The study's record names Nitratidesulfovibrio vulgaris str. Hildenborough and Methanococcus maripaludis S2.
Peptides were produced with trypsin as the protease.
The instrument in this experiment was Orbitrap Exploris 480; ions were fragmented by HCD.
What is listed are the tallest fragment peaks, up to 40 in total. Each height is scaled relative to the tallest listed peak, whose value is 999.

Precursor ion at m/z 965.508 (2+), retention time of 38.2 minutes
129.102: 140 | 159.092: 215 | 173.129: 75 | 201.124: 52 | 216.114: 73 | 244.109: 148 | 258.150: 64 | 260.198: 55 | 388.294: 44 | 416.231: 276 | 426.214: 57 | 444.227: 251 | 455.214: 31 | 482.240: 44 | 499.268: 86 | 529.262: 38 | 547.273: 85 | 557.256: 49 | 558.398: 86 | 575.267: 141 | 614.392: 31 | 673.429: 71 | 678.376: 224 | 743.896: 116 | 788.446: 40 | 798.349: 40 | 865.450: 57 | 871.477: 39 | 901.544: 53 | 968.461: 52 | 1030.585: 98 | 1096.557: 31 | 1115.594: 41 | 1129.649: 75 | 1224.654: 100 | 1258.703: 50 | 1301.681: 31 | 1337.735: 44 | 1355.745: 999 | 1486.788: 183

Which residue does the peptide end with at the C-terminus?
Residue: leucine or isoleucine (L/I).

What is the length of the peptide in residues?
A total of 17 residues.

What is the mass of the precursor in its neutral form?
1929.001 Da = 2 × (m/z − 1.00728).

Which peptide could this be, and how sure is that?
SLGWMPEVELDDGIKKI
Probability correct: 99%

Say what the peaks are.
159.092 W immonium, 173.129 a2, 201.124 b2, 216.114 internal GW-CO, 244.109 internal GW, 260.198 y2, 388.294 y3, 416.231 a4, 426.214 b4-H2O, 444.227 b4, 455.214 internal PEVE, 547.273 a5, 557.256 b5-H2O, 558.398 y5, 575.267 b5, 673.429 y6, 678.376 y12++, 743.896 y13++, 788.446 y7, 865.450 y15++, 901.544 y8, 1030.585 y9, 1129.649 y10, 1258.703 y11, 1337.735 y12-H2O, 1355.745 y12, 1486.788 y13

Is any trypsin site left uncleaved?
The missed-cleavage count is 2, with no cut after K15 and K16.

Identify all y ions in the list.
y2, y3, y5, y6, y7, y8, y9, y10, y11, y12, y13 and y15.